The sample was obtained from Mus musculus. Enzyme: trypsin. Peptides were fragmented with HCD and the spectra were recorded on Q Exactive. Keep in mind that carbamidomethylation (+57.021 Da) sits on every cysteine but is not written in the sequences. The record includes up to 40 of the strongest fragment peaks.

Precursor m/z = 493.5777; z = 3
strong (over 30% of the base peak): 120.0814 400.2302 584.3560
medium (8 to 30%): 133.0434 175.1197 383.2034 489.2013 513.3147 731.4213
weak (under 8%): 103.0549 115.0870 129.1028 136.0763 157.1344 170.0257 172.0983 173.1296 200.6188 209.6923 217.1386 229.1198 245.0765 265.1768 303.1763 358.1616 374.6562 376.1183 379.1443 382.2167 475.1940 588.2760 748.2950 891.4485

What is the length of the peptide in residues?
Length: 12 residues.

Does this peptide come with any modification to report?
No modification to report.

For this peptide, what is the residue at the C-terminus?
Arginine [R].

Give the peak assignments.
120.0814 = immonium F, 133.0434 = immonium C(cam), 175.1197 = y_1+, 200.6188 = y_3++, 229.1198 = b_2+, 245.0765 = internal DE, 303.1763 = y_2+, 358.1616 = b_3+, 376.1183 = internal DEM, 379.1443 = internal CFA, 383.2034 = y_3-NH3+, 400.2302 = y_3+, 489.2013 = b_4+, 513.3147 = y_4+, 584.3560 = y_5+, 588.2760 = b_5+, 731.4213 = y_6+, 748.2950 = b_6+, 891.4485 = y_7+

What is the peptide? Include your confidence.
1. IDEMVCFALPQR, 0.99

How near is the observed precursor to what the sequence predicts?
Using the theoretical m/z of 493.5759, one obtains an error of +3.7 ppm.

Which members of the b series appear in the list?
b2, b3, b4, b5 and b6.

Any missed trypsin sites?
None present.

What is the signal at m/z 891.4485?
m/z 891.4485 represents y_7+, namely the last 7 residues (CFALPQR), charge 1+.